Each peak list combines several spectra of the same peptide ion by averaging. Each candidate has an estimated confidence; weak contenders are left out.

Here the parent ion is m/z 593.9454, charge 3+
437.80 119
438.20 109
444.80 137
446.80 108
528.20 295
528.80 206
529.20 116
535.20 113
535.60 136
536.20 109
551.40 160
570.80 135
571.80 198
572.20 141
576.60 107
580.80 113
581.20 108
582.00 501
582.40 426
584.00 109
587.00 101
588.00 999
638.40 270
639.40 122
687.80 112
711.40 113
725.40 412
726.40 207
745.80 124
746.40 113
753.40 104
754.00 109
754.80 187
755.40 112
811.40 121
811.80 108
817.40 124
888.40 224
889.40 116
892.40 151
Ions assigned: 551.40 y4, 638.40 y5 +S, 725.40 y6 +S, 888.40 y7 +Y, 580.80 y10^2+ +GSQ, 711.40 y12^2+ +NM(ox), 754.80 y13^2+ +S, 811.40 y14^2+ +L, 892.40 b9, 446.80 b9^2+, 528.20 b10^2+ +Y, 753.40 b14^2+, 817.40 b15^2+ +Q, 571.80 b11^2+ or y10-18^2+, 588.00 p-18^3+, 639.40 y5 isotope, 726.40 y6 isotope, 889.40 y7 isotope
Candidates:
- SALSNM(ox)GSQYSSYLQK [99%]
Formula: C75H118N20O28S
Calculated monoisotopic mass: 1778.8145 Da
Explained intensity: 55%
Order taken from the database: S1-A2, N5-M6, G7-Q9, Y13-L14

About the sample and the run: Organism: Danio rerio. Fragmentation technique: CID. The fragment scans are low resolution (about ±0.5 m/z).